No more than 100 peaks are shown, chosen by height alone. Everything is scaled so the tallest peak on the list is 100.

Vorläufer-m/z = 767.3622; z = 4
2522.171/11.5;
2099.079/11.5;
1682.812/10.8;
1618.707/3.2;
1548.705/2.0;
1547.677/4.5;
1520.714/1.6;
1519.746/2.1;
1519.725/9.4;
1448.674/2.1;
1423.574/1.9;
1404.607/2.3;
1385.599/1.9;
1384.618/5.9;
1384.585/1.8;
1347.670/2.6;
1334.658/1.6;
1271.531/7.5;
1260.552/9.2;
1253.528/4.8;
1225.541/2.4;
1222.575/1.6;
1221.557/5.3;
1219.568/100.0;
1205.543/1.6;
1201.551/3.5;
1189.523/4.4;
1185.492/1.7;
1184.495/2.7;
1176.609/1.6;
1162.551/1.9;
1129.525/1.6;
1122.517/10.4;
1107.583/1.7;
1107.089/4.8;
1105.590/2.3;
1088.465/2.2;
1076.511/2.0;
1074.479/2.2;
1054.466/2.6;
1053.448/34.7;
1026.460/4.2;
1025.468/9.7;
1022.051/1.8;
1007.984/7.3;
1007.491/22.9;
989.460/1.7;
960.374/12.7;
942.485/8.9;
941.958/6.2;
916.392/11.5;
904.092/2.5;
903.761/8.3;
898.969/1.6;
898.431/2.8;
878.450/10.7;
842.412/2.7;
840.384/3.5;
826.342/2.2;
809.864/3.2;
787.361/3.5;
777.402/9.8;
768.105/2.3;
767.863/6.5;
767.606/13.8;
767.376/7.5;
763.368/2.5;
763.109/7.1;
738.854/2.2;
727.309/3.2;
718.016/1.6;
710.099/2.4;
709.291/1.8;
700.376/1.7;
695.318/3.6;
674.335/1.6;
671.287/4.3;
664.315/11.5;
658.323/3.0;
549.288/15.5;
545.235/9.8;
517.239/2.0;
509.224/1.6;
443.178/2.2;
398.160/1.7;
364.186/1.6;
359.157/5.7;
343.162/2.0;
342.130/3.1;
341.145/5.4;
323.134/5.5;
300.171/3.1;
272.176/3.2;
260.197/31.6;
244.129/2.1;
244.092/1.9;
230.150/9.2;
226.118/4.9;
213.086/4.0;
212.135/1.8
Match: DDKWLEEHMSLYATKPDETLDSSDIK
Estimated probability: 98%
Close rivals: none
Chemical formula: C133H204N32O49S
Error: +0.7 ppm
Order not shown by the fragments: D1-K3, S22-D24, I25-K26
Assigned peaks: y2 = 260.197; y5 = 549.288; y6 = 664.315; y7 = 777.402; y8 = 878.450; y9 = 1007.491; y10 = 1122.517; y11 = 1219.568; y12 = 1347.670; y12++ = 674.335; y14 = 1519.746; y15 = 1682.812; y17++ = 941.958; y22 = 2522.171; b3 = 359.157; b4 = 545.235; b5 = 658.323; b6 = 787.361; b7 = 916.392; b8 = 1053.448; b9 = 1184.495; b10 = 1271.531; b11 = 1384.618; b12 = 1547.677; b13 = 1618.707; b13++ = 809.864; y9-H2O = 989.460; y11-H2O = 1201.551; b3-H2O = 341.145; b3-NH3 = 342.130; b10-H2O = 1253.528; a4 = 517.239; a8 = 1025.468; prec-NH3++++ = 763.109; int PD = 213.086; int TK = 230.150; int DK = 244.129; int WL-CO = 272.176; int WL = 300.171; int SLY = 364.186; int PDET = 443.178; int PDETLD = 671.287; b9 isotope = 1185.492

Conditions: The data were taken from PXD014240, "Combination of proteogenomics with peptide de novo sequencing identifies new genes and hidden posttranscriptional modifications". Organism of origin: Sordaria macrospora. Recorded for this sample: strain: R19027 (wild type); genotype: wild type; genome: PRJNA391581; material: mycelium; time: 7 days; medium: BMM liquid medium; method: trypsin digestion, pH 8. Proteolysis: trypsin.